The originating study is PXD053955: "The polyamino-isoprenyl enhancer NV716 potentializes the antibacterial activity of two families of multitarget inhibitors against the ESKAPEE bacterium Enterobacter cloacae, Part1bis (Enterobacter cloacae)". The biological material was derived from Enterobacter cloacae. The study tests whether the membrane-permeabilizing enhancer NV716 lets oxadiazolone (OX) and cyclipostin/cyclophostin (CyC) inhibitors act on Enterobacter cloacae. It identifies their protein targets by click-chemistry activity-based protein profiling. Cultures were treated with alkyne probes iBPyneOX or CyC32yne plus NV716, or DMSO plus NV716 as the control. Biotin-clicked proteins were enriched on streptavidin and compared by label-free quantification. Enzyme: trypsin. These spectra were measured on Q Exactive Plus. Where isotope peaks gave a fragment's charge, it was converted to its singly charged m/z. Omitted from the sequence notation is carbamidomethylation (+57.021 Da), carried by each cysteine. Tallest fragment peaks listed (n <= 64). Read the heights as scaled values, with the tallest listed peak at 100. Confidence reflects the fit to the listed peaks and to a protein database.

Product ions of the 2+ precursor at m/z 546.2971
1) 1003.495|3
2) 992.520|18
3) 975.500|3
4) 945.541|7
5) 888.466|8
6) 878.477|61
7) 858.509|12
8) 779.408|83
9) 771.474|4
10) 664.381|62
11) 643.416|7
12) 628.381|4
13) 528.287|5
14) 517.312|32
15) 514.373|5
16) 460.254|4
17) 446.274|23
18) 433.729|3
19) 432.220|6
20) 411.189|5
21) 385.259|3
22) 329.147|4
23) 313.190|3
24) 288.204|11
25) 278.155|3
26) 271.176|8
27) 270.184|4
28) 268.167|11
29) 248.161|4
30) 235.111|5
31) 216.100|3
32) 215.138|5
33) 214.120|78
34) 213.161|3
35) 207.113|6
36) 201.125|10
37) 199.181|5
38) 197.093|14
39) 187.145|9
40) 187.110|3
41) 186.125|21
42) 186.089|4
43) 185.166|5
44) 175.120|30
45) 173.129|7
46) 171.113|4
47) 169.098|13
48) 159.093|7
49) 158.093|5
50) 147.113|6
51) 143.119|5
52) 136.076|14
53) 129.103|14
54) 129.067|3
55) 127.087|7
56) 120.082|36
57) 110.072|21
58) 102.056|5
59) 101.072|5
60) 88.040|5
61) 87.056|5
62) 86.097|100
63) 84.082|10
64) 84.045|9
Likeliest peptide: VNVDFAGTLR (99%)
Modifications: none
Molecular formula: C48H78N14O15
Monoisotopic mass: 1090.5771 Da
Mass error: +2.3 ppm
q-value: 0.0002
Protein: Sucrose-6-phosphate hydrolase (HWQ14_16160, A0A7H8UGU3)
Residues: 374-383
Measured neutral mass: 1090.580 Da
Order taken from the database: G7-T8
Annotated peaks: 175.120 -> y1, 288.204 -> y2, 446.274 -> y4, 517.312 -> y5, 664.381 -> y6, 779.408 -> y7, 878.477 -> y8, 992.520 -> y9, 214.120 -> b2, 313.190 -> b3, 158.093 -> y1-NH3, 271.176 -> y2-NH3, 975.500 -> y9-NH3, 197.093 -> b2-NH3, 411.189 -> b4-NH3, 186.125 -> a2, 101.072 -> int(AG-CO), 129.067 -> int(AG), 187.145 -> int(TL-CO), 215.138 -> int(TL), 329.147 -> int(NVD), 86.097 -> L/I immonium, 87.056 -> N immonium, 88.040 -> D immonium, 120.082 -> F immonium